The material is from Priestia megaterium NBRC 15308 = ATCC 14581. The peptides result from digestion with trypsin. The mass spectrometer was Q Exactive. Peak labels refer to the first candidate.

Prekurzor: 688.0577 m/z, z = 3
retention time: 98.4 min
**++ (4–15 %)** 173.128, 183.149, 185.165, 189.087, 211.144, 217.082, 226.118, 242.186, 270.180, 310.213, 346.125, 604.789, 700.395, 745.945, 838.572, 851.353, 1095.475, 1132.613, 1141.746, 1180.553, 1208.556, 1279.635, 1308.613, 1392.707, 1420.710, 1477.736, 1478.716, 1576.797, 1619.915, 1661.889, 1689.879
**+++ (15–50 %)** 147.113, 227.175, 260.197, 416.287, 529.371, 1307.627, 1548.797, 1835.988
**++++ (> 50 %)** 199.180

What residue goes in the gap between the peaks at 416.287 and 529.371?
The two peaks differ by 113.084; this matches leucine or isoleucine (L/I), residue mass 113.084.

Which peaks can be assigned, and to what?
147.113,y1
260.197,y2
416.287,y4
529.371,y5
838.572,y8
1141.746,y10
745.945,y13^2
1619.915,y14
1835.988,y16
227.175,b2
242.186,y2-H2O
199.180,a2
183.149,internal PL-CO
189.087,internal SE-CO
211.144,internal PL
217.082,internal SE
270.180,internal VIG
310.213,internal PLV
346.125,internal SEE

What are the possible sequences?
LLSEEYADRFPLVIGVLK (confidence 0.99)